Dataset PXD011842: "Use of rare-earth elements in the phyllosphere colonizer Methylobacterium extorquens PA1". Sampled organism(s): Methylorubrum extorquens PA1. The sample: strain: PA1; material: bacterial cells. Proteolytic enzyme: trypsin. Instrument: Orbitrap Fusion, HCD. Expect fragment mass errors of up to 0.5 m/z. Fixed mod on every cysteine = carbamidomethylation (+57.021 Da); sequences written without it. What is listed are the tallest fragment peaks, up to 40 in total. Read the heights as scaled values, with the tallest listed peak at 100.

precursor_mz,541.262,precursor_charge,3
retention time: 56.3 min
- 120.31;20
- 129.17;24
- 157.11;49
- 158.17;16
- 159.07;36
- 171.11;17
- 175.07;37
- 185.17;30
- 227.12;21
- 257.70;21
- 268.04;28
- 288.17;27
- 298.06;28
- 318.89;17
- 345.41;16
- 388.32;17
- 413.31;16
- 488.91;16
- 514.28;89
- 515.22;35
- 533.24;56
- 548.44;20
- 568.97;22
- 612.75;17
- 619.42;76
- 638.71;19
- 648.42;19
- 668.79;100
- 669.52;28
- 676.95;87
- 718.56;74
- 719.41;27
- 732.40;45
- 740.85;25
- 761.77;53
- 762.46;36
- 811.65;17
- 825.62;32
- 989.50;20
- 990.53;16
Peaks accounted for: 668.79 [y11²⁺], 619.42 [y10²⁺], 718.56 [y12²⁺], 533.24 [y8²⁺], 761.77 [y13²⁺], 157.11 [y1-H2O], 175.07 [y1], 159.07 [imm W], 268.04 [b3-H2O], 120.31 [imm F], 388.32 [y3], 345.41 [y5²⁺], 413.31 [y10³⁺]
Peptide call: VSVVGDFNDWDGRR (prob. 99%)
Chemical formula: C70H104N22O23 | Matched intensity: 43% | Cleavages seen: 8 of 13 | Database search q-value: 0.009 | From protein: 1,4-alpha-glucan branching enzyme GlgB (glgB, A0A1S1PA53) | Protein's organism: Methylorubrum extorquens | Precursor neutral mass: 1620.764 Da